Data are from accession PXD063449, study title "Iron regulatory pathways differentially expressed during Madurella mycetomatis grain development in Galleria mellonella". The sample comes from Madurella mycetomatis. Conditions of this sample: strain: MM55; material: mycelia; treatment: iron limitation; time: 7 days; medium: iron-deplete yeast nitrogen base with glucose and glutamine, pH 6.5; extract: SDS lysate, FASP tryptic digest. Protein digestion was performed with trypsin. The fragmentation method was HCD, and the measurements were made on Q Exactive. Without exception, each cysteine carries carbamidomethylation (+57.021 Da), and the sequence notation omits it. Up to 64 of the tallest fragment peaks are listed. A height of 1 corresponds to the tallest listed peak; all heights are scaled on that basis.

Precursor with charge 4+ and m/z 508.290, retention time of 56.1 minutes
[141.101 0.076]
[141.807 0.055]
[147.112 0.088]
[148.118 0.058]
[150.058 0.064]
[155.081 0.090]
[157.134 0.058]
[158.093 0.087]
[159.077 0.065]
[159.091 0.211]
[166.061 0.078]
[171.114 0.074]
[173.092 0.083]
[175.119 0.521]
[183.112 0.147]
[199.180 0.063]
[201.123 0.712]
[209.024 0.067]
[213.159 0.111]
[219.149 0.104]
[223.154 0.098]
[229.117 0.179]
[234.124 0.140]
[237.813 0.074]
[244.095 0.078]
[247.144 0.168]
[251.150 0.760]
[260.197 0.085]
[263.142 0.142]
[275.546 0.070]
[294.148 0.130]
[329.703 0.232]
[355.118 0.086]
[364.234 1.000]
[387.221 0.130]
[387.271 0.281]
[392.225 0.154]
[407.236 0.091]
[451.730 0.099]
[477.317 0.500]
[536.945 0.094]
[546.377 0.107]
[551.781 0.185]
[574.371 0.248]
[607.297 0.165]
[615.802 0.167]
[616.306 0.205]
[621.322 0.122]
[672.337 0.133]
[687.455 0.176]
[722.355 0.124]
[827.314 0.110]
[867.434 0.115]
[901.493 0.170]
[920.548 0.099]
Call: IHLIPLLQAEEDRDLVR, 99%
Chemical formula: C90H152N26O27
Theoretical neutral mass: 2029.1320 Da
Cleavages seen: 11 of 16
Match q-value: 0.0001
From protein: NADH dehydrogenase [ubiquinone] 1 alpha subcomplex subunit 13 (MMYC01_204471, A0A175W995)
Protein positions: 65-81
Organism: Madurella mycetomatis
Neutral mass: 2029.131 Da
Labelled peaks: 364.234 (b3+), 251.150 (b2+), 201.123 (internal-DL-CO), 175.119 (y1+), 477.317 (b4+), 387.271 (y3+), 574.371 (b5+), 329.703 (y5++), 616.306 (y10++ isotope), 551.781 (y9++), 229.117 (internal-DL), 687.455 (b6+), 615.802 (y10++), 607.297 (y10-NH3++), 387.221 (y6++), 213.159 (internal-LV), 546.377 (a5+), 223.154 (a2+), 158.093 (y1-NH3+)